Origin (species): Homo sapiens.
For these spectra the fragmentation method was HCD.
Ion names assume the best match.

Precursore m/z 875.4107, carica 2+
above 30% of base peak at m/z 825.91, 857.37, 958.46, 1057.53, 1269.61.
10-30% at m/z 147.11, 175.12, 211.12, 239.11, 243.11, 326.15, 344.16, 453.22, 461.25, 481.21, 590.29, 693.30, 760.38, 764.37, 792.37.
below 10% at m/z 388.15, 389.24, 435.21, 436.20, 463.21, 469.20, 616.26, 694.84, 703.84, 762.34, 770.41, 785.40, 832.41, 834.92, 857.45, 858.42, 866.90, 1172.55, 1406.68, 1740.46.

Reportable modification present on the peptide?
No modification to report.

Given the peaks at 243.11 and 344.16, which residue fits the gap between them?
The residue matching the gap of 101.05 is threonine (T), residue mass 101.05.

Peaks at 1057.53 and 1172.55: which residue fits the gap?
A difference of 115.02 is observed; it matches aspartate (D), residue mass 115.03.

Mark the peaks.
y1 175.12, internal TH-28 211.12, internal TH 239.11, b2 243.11, b3-18 326.15, b3 344.16, a4 453.22, y4 461.25, b4-18 463.21, b4 481.21, y5 590.29, b6 693.30, y13-18^2+ 694.84, y13^2+ 703.84, y7 762.34, a7 764.37, b7 792.37, parent-17^2+ 866.90, y9 958.46, y10 1057.53, y11 1172.55, y12 1269.61, y13 1406.68

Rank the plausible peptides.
{"NQTHPDVPVGDESQAR": "very high, 99%"}

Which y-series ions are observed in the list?
y1, y4, y5, y7, y9, y10, y11, y12 and y13.